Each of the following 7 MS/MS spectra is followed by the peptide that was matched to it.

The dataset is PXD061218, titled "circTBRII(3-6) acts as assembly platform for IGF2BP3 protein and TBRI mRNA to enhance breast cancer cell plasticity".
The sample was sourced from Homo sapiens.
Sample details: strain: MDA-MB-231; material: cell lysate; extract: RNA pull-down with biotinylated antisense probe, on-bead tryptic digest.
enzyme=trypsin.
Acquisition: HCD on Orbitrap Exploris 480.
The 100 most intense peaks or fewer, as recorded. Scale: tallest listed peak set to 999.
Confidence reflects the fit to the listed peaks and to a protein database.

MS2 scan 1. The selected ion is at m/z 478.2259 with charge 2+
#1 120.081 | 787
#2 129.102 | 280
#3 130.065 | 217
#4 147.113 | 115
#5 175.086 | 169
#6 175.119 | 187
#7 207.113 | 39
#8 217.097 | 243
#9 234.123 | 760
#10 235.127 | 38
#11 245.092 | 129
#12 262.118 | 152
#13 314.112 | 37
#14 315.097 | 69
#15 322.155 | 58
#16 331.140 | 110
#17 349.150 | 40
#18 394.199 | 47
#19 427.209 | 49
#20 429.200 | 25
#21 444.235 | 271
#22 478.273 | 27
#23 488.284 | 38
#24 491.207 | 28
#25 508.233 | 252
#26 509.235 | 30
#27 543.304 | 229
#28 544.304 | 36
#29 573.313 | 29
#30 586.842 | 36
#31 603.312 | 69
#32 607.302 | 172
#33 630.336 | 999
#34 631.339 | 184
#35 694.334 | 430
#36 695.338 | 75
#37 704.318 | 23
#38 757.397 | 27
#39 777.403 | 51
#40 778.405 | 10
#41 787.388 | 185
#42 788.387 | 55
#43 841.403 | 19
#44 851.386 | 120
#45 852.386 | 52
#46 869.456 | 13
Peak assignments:
630.34 y(5)-CH4SO
120.08 Imm-F
234.12 a(2)
694.33 y(5)
444.24 y(3)-CH4SO
508.23 y(3)
543.30 y(4)-CH4SO
175.12 y(1)
631.34 y(5)-CH4SO 13C
607.30 y(4)
262.12 b(2)
245.09 b(2)-NH3
331.14 b(3)-H2O
695.34 y(5) 13C
322.16 y(2)
777.40 y(6)-CH4SO
349.15 b(3)
235.13 a(2) 13C
544.30 y(4)-CH4SO 13C
509.24 y(3) 13C
491.21 y(3)-NH3
841.40 y(6)
778.41 y(6)-CH4SO 13C
Putative peptide: NFSVWM(+15.99)R
Confidence: 0.99
Molecular formula: C43H62N12O11S
Monoisotopic mass: 954.4382 Da
Intensity explained: 72%
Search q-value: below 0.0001
Protein: Poly [ADP-ribose] polymerase 2 (PARP2, Q9UGN5)
Position in protein: 144-150
Organism: Homo sapiens
Observed mass: 954.437 Da

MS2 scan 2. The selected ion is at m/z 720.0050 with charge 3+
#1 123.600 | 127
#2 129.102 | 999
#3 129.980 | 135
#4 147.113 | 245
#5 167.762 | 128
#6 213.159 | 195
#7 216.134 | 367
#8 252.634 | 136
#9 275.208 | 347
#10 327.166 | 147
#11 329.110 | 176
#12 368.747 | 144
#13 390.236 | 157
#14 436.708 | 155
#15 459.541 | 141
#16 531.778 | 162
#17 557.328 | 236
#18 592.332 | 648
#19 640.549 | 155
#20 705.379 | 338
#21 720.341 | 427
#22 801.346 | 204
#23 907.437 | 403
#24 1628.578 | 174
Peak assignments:
129.10 y(1)-H2O
907.44 y(8)
216.13 b(2)
275.21 y(2)
705.38 y(6)
147.11 y(1)
557.33 b(5)
801.35 y(16) 2+
213.16 internal LV
390.24 y(3)
327.17 b(3)-H2O
Putative peptide: SKELVSSSSSGSDSDSEVDKK
Confidence: 0.90
Molecular formula: C85H144N24O41
Monoisotopic mass: 2156.9921 Da
Intensity explained: 57%
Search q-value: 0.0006
Protein: Activated RNA polymerase II transcriptional coactivator p15 (SUB1, P53999)
Position in protein: 4-24
Organism: Homo sapiens
Observed mass: 2156.993 Da

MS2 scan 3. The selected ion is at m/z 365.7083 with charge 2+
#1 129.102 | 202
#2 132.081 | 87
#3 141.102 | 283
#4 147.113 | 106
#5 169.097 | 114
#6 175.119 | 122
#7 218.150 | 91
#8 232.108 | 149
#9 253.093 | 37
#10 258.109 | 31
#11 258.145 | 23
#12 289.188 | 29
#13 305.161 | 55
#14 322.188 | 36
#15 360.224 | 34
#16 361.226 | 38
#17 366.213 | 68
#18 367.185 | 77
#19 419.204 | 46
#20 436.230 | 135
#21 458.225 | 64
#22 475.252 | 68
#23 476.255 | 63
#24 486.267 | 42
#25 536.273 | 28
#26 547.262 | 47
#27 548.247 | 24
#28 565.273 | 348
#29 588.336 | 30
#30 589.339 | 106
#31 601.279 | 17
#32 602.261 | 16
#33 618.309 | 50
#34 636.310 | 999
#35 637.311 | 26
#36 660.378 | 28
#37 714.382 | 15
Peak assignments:
129.10 y(1)-H2O
147.11 y(1)
218.15 y(2)
475.25 y(5)
458.23 y(5)-NH3
360.22 y(4)
588.34 y(6)
289.19 y(3)
Putative peptide: AALDAAAK
Confidence: 0.90
Molecular formula: C31H55N9O11
Monoisotopic mass: 729.4021 Da
Intensity explained: 17%
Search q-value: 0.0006
Protein: SWI/SNF-related matrix-associated actin-dependent regulator of chromatin subfamily A-like protein 1 (SMARCAL1, Q9NZC9)
Position in protein: 675-682
Organism: Homo sapiens
Observed mass: 729.402 Da

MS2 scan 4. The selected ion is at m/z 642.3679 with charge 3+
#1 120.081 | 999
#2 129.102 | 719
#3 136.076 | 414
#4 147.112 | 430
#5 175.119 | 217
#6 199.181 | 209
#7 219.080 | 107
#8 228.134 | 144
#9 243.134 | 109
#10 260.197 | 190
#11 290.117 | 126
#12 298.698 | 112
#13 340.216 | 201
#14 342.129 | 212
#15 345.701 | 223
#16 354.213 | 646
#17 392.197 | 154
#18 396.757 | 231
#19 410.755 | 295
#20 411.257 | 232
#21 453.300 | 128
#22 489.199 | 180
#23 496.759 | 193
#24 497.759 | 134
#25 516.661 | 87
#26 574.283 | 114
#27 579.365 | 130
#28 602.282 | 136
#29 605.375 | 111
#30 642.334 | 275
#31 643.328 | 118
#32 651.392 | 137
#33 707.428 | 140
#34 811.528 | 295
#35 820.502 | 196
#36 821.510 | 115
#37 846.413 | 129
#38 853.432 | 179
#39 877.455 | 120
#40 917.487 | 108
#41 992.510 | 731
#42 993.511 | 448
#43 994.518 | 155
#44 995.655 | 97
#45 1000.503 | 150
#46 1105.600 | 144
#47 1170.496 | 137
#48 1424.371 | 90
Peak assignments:
120.08 Imm-F
992.51 y(8)
129.10 y(1)-H2O
354.21 b(6) 2+
993.51 y(8) 13C
147.11 y(1)
410.76 b(7) 2+
411.26 b(7) 2+ 13C
345.70 b(6)-NH3 2+
342.13 internal PED
820.50 b(7)
496.76 y(8) 2+
260.20 y(2)
489.20 internal PEDF
994.52 y(8) 13C2
392.20 internal FLM
1105.60 y(9)
651.39 y(5)
602.28 internal PEDFL
579.37 b(5)
877.46 y(7)-H2O
821.51 b(7) 13C
Putative peptide: KSLLHQLLPEDFLMLK
Confidence: 0.90
Molecular formula: C90H149N21O23S
Monoisotopic mass: 1924.0856 Da
Intensity explained: 62%
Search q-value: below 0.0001
Protein: NFX1-type zinc finger-containing protein 1 (ZNFX1, Q9P2E3)
Position in protein: 1671-1686
Organism: Homo sapiens
Observed mass: 1924.082 Da

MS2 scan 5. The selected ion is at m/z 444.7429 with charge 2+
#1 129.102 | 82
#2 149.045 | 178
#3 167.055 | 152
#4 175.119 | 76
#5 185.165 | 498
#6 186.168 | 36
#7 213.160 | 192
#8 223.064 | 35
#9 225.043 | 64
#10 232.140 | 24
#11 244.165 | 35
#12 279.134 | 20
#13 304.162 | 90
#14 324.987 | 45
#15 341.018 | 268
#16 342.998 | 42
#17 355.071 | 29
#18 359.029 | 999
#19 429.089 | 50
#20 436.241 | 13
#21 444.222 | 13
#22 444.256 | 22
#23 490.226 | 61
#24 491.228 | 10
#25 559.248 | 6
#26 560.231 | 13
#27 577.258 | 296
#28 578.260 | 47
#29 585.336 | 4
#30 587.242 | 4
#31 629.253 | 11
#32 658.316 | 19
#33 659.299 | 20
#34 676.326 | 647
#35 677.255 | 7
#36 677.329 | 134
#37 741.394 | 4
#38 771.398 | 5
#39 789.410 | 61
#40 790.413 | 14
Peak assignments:
676.33 y(6)
185.17 a(2)
577.26 y(5)
213.16 b(2)
677.33 y(6) 13C
304.16 y(2)
175.12 y(1)
789.41 y(7)
490.23 y(4)
578.26 y(5) 13C
186.17 a(2) 13C
659.30 y(6)-NH3
658.32 y(6)-H2O
790.41 y(7) 13C
560.23 y(5)-NH3
491.23 y(4) 13C
559.25 y(5)-H2O
771.40 y(7)-H2O
Putative peptide: VIVSGEER
Confidence: 0.99
Molecular formula: C37H65N11O14
Monoisotopic mass: 887.4712 Da
Intensity explained: 51%
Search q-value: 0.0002
Protein: DNA replication ATP-dependent helicase/nuclease DNA2 (DNA2, P51530)
Position in protein: 518-525
Organism: Homo sapiens
Observed mass: 887.471 Da

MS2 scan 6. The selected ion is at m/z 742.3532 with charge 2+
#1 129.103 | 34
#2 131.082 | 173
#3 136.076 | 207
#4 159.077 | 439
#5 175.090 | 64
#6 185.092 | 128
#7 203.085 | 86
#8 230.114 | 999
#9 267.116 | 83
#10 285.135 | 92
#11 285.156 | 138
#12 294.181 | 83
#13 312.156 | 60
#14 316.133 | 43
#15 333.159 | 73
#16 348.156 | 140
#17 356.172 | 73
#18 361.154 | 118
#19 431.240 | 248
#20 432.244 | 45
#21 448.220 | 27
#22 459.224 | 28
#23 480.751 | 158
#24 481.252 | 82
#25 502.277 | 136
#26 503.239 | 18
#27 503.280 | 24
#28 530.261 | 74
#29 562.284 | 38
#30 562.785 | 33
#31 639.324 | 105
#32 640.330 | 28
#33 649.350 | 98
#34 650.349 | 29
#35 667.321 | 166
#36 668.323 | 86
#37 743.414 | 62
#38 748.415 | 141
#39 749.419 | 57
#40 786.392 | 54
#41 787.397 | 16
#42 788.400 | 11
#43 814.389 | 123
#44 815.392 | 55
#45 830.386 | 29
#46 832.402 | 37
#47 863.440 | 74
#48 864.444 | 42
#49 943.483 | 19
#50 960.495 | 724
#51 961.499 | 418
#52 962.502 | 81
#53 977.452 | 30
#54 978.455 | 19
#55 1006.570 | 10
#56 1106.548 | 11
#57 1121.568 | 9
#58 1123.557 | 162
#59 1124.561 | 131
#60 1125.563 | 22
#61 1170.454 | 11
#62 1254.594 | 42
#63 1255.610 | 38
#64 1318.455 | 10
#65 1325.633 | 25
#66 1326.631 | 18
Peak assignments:
230.11 b(2)
431.24 y(7) 2+
1123.56 y(9)
748.42 y(6)
1124.56 y(9) 13C
361.15 b(3)
333.16 a(3)
749.42 y(6) 13C
1254.59 y(10)
562.28 y(9) 2+
562.79 y(9) 2+ 13C
1125.56 y(9) 13C2
1106.55 y(9)-NH3
Putative peptide: TQMM(+15.99)DLELAM(+15.99)LR
Confidence: 0.90
Molecular formula: C60H106N16O21S3
Monoisotopic mass: 1482.6881 Da
Intensity explained: 30%
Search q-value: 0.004
Protein: Protein ITPRID2 (ITPRID2, P28290)
Position in protein: 973-984
Organism: Homo sapiens
Observed mass: 1482.692 Da

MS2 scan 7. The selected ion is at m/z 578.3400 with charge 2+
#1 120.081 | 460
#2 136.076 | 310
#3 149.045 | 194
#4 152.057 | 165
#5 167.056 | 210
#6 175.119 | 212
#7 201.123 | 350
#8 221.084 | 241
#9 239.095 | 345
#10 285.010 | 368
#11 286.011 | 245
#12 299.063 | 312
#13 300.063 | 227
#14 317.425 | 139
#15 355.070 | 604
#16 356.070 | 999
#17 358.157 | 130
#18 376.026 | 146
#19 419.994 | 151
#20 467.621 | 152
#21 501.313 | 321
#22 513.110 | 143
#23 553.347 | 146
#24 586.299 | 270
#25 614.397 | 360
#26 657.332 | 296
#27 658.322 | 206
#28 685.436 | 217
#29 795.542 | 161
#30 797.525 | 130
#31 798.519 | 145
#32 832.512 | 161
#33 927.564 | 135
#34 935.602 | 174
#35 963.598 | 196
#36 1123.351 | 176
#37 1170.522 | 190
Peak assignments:
614.40 y(6)
201.12 a(2)
501.31 y(5)
685.44 y(7)
175.12 y(1)
798.52 y(8)
927.56 y(9)
358.16 b(3)
Putative peptide: DLELAIGGVLR
Confidence: 0.99
Molecular formula: C51H90N14O16
Monoisotopic mass: 1154.6659 Da
Intensity explained: 20%
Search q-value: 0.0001
Protein: Nuclear receptor coactivator 4 (NCOA4, Q13772)
Position in protein: 26-36
Organism: Homo sapiens
Observed mass: 1154.665 Da